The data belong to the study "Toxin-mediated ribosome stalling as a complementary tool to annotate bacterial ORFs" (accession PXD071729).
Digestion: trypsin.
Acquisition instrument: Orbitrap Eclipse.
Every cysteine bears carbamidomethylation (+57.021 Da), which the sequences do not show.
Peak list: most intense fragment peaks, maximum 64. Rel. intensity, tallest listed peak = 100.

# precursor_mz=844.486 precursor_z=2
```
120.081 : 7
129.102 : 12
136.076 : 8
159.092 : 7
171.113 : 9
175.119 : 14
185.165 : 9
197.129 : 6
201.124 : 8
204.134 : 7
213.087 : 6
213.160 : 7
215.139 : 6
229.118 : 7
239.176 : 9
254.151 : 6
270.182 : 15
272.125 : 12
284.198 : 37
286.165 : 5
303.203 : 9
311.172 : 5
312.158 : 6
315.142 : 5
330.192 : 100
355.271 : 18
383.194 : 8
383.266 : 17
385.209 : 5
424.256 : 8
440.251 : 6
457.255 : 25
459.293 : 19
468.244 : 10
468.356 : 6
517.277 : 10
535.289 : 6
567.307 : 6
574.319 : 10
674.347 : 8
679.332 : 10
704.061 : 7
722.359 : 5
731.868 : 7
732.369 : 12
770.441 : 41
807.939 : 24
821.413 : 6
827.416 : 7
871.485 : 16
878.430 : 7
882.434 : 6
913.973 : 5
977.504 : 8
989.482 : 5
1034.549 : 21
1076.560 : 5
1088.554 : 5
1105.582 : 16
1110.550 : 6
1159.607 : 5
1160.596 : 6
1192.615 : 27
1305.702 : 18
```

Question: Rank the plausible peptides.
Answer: LGLVLSAYTPVDGVVGK
Match probability: 0.99

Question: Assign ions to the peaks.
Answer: 770.44 = y8; 284.20 = b3; 1192.62 = y12; 1034.55 = y10; 459.29 = y5; 355.27 = a4; 1305.70 = y13; 383.27 = b4; 871.49 = y9; 1105.58 = y11; 270.18 = int. GLV; 272.13 = int. VDG; 129.10 = y1-H2O; 574.32 = y6; 468.24 = int. PVDGV; 303.20 = y3; 171.11 = b2; 136.08 = imm(Y); 204.13 = y2; 312.16 = int. PVD; 1088.55 = y11-NH3

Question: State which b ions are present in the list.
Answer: b2, b3 and b4.

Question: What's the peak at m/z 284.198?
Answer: m/z 284.198, ion b3, the first 3 residues (LGL), charge 1+.

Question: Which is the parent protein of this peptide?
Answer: Probable helicase HelZ (helZ, I6YCF3), residues 393 to 409.

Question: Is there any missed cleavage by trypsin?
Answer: No missed sites.